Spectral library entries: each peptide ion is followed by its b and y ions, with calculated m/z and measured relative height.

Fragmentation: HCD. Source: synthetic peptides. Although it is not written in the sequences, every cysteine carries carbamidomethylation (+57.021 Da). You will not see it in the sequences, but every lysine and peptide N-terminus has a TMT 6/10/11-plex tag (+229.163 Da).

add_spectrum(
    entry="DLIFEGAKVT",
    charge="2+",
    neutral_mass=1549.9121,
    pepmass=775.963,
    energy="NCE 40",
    data={345.197: (100, "b(1)"), 458.281: (73, "b(2)"), 571.365: (50, "b(3)"), 576.392: (10, "y(3)"), 647.429: (6, "y(4)"), 666.900: (19, "b(8)++"), 704.450: (19, "y(5)"), 716.434: (5, "b(9)++"), 718.434: (18, "b(4)"), 833.493: (11, "y(6)"), 847.476: (19, "b(5)"), 904.498: (15, "b(6)"), 975.535: (12, "b(7)"), 980.561: (14, "y(7)"), 1093.646: (4, "y(8)"), 1206.729: (3, "y(9)")}
)

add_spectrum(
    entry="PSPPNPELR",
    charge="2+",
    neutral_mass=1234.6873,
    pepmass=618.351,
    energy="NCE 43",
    data={175.119: (96, "y(1)"), 288.203: (100, "y(2)"), 327.223: (3, "b(1)"), 411.727: (4, "y(7)++"), 414.255: (81, "b(2)"), 417.246: (1, "y(3)"), 511.308: (4, "b(3)"), 514.298: (28, "y(4)"), 608.361: (1, "b(4)"), 628.341: (3, "y(5)"), 722.403: (56, "b(5)"), 725.394: (12, "y(6)"), 819.456: (2, "b(6)"), 822.447: (31, "y(7)"), 909.479: (9, "y(8)"), 948.499: (7, "b(7)")}
)

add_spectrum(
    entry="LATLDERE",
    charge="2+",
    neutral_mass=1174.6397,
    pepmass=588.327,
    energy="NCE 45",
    data={148.060: (32, "y(1)"), 304.162: (100, "y(2)"), 343.254: (53, "b(1)"), 414.291: (32, "b(2)"), 433.204: (90, "y(3)"), 515.339: (34, "b(3)"), 628.423: (10, "b(4)"), 743.450: (42, "b(5)"), 762.363: (6, "y(6)"), 833.400: (7, "y(7)")}
)